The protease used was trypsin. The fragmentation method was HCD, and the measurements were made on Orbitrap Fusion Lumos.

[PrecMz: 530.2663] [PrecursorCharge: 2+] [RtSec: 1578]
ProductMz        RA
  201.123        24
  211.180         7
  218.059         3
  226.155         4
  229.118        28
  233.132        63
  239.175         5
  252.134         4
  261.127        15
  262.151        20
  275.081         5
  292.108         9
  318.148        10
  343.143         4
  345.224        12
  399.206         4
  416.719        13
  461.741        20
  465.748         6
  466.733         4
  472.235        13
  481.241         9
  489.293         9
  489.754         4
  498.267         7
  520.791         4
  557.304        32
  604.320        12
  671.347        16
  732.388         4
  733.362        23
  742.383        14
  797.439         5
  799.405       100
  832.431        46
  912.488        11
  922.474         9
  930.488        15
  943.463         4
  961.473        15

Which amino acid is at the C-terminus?
R (arginine).

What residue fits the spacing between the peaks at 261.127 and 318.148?
It works out to 57.021, which fits glycine (G) (residue mass 57.021).

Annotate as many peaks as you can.
345.224 y3, 557.304 y5, 671.347 y6, 742.383 y7, 799.405 y8, 912.488 y9, 261.127 b2, 318.148 b3, 233.132 a2, 498.267 precursor-CH4SO^2+

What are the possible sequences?
M(ox)IGANPDAVR - very strong

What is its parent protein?
ATP synthase f chain-like protein (CTHT_0039330, G0S3Y6, Chaetomium thermophilum), residues 22 to 31.